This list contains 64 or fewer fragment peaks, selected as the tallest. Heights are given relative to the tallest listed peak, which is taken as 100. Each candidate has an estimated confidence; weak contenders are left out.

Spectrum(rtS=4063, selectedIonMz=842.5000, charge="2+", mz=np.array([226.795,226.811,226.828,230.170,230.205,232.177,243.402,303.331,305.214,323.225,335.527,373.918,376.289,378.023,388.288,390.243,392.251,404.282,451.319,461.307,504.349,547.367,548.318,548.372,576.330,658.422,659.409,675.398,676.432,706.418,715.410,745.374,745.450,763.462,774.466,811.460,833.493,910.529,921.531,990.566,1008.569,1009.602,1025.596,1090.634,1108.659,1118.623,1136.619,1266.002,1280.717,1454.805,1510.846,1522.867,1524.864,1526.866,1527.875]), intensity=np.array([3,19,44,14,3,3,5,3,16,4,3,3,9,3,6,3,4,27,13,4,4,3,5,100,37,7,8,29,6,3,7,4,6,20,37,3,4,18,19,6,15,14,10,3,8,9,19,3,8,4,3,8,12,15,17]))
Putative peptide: [TMTpro]-VGDVVFSQPK[TMTpro] [very strong]
Modifications: a TMTpro tag on the N-terminus and a TMTpro tag on K10 | Chemical formula: C65[13C]14H128N14[15N]4O21 | Theoretical neutral mass: 1682.9853 Da | Error: +0.1 ppm | Backbone bonds with an ion: 9 of 9 | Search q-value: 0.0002 | Taxon: Bdellovibrio bacteriovorus | Precursor neutral mass: 1682.985 Da
Peak annotations:
451.319: y1+
548.372: y2+
676.432: y3+
763.462: y4+
910.529: y5+
1009.602: y6+
1108.659: y7+
1280.717: y9+
404.282: b1+
461.307: b2+
576.330: b3+
675.398: b4+
774.466: b5+
921.531: b6+
1008.569: b7+
1136.619: b8+
658.422: y3-H2O+
659.409: y3-NH3+
745.450: y4-H2O+
990.566: b7-H2O+
1118.623: b8-H2O+
376.289: a1+
833.493: prec-H2O++
305.214: tag ion

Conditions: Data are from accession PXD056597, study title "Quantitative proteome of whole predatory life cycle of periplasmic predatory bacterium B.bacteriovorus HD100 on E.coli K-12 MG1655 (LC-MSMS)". The sample was obtained from Bdellovibrio bacteriovorus HD100. Sample details: strain: HD100 and K-12 MG1655; material: cell pellet; genotype: wild type; medium: Ca/HEPES buffer. Proteolytic enzyme: trypsin. The instrument was Orbitrap Fusion Lumos.